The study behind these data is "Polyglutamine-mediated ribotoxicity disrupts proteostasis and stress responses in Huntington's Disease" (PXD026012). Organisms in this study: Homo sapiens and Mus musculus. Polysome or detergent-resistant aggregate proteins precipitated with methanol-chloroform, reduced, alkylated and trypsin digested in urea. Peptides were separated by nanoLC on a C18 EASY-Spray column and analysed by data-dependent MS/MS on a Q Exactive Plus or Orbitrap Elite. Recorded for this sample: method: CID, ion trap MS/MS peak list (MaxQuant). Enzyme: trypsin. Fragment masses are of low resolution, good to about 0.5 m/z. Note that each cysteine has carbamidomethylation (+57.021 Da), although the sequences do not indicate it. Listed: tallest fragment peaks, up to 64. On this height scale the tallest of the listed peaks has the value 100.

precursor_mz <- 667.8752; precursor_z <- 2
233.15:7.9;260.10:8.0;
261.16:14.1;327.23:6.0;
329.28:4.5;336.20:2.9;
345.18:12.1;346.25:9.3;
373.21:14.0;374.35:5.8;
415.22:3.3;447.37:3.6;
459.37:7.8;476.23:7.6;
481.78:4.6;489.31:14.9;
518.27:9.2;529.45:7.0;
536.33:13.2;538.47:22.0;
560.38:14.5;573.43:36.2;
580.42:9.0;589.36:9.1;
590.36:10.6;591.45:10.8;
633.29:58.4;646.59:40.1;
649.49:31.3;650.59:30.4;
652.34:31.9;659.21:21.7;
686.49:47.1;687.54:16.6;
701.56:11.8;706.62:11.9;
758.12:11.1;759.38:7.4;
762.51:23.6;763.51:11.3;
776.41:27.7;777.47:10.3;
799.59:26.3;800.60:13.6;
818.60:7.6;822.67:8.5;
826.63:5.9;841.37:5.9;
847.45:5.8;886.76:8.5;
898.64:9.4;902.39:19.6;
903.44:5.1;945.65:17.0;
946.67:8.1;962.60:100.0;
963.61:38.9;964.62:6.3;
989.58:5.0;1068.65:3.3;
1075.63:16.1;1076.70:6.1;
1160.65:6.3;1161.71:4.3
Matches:
#1 SDGIYIINLK[+43.0058]R [90%]
Formula: C59H99N17O18
Precursor error: +0.3 ppm
Bonds covered: 8 of 10
Neutral mass: 1333.736 Da
Peak annotations:
ion	m/z
y7+	962.60
y5+	686.49
y7+ M+1	963.61
y4+	573.43
b6+	649.49
y6+	799.59
b7+	762.51
y8++	538.47
precursor-H2O++	659.21
y7-NH3+	945.65
y5+ M+1	687.54
y8+	1075.63
b4+	373.21
y6+ M+1	800.60
b5+	536.33
a4+	345.18
b7+ M+1	763.51
y2+	346.25
b5-H2O+	518.27
y7-NH3+ M+1	946.67
b3+	260.10
y3+	459.37
b10+	1160.65
y8+ M+1	1076.70
b9+	989.58
y7++	481.78
y2-NH3+	329.28
b10+ M+1	1161.71